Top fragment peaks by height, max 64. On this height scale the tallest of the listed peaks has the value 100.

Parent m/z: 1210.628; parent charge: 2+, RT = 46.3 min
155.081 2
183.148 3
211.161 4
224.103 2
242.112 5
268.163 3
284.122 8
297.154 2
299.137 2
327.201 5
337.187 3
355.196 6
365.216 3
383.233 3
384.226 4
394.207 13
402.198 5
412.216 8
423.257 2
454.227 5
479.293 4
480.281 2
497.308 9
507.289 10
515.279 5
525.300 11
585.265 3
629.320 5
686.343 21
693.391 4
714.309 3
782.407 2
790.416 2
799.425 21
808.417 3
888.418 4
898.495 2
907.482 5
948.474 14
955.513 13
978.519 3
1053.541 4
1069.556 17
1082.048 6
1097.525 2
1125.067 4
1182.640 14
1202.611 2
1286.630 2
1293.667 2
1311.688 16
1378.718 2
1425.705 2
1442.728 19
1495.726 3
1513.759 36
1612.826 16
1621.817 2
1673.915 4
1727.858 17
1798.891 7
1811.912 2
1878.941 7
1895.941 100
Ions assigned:
402.198  y4
515.279  y5 +L
629.320  y6 +N
686.343  y7 +G
799.425  y8 +L
898.495  y9 +V
955.513  y10 +G
1069.556  y11 +N
1182.640  y12 +L
1311.688  y13 +E
1442.728  y14 +M
1513.759  y15 +A
1612.826  y16 +V
1727.858  y17 +D
1798.891  y18 +A
1895.941  y19 +P
948.474  y19(2+)
1053.541  y21(2+) +PL
1082.048  y22(2+) +G
412.216  b5
525.300  b6 +L
693.391  b8 +PA
808.417  b9 +D
907.482  b10 +V
978.519  b11 +A
1621.817  b17
782.407  y8-NH3
1293.667  y13-H2O
1425.705  y14-NH3
297.154  b4-H2O
394.207  b5-H2O
507.289  b6-H2O
497.308  a6
155.081  internal-GP
224.103  internal-SGP-H2O
242.112  internal-SGP
268.163  internal-GPL
284.122  internal-PAD
327.201  internal-GVLG
355.196  internal-LSGP
365.216  internal-GPLP
454.227  internal-PADVA
585.265  internal-PADVAM
Possible identities:
1. GLSGPLPADVAMELNGVLGNLN[Ammonia-loss]GTK, probability 0.70
Neutral mass: 2419.241 Da

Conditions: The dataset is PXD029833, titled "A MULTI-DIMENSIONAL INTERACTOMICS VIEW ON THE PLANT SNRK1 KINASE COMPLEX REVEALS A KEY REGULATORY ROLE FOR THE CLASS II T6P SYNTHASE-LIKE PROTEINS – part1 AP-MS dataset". The sample comes from Arabidopsis thaliana. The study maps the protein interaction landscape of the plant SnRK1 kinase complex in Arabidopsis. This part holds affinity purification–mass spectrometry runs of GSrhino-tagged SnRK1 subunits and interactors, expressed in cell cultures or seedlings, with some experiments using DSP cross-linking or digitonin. enzyme=trypsin.